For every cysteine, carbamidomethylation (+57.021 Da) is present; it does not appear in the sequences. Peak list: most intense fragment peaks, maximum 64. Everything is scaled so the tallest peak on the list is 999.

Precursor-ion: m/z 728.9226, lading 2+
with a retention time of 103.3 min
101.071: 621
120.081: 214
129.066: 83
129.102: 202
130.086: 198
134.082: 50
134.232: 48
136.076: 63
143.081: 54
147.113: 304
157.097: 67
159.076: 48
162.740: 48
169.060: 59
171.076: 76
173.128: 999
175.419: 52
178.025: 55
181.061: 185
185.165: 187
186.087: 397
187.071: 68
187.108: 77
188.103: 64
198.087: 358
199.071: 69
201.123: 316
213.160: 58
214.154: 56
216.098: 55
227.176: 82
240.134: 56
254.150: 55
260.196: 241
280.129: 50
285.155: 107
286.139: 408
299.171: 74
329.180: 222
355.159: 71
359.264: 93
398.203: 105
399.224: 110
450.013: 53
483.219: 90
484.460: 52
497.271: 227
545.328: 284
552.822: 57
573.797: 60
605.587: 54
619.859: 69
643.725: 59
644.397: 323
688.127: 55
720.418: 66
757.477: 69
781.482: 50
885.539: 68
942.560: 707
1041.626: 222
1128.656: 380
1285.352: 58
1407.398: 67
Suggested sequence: SLQSVGQIVGEVLK - confident
Mods: none
Monoisotopic mass: 1455.8297 Da
Intensity explained: 79%
Bonds covered: 11 of 13
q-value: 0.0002
Taxon: Brugia malayi
Neutral mass: 1455.831 Da
Order not shown by the fragments: S1-L2, G10-E11
What each peak is:
mz,ion
173.128,a2+
942.560,y9+
101.071,Imm-Q
286.139,int VGE
186.087,int GQ
1128.656,y11+
198.087,int QS-H2O
644.397,y6+
201.123,b2+
147.113,y1+
545.328,y5+
260.196,y2+
497.271,b5-H2O+
329.180,b3+
1041.626,y10+
129.102,y1-H2O+
130.086,y1-NH3+
185.165,int IV-CO
399.224,int IVGE
285.155,int VGQ
398.203,b4-H2O+
359.264,y3+
187.108,int SV
299.171,int GQI
757.477,y7+
619.859,y12-H2O++
885.539,y8+
187.071,int GE
157.097,int VG
188.103,int QS-CO
169.060,int GE-H2O
213.160,int IV
216.098,int QS
159.076,int GE-CO

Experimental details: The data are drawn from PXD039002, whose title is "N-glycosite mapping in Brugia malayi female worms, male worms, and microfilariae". Material from Brugia malayi was analysed. Digestion enzyme: trypsin. Instrument and fragmentation method: Q Exactive, HCD.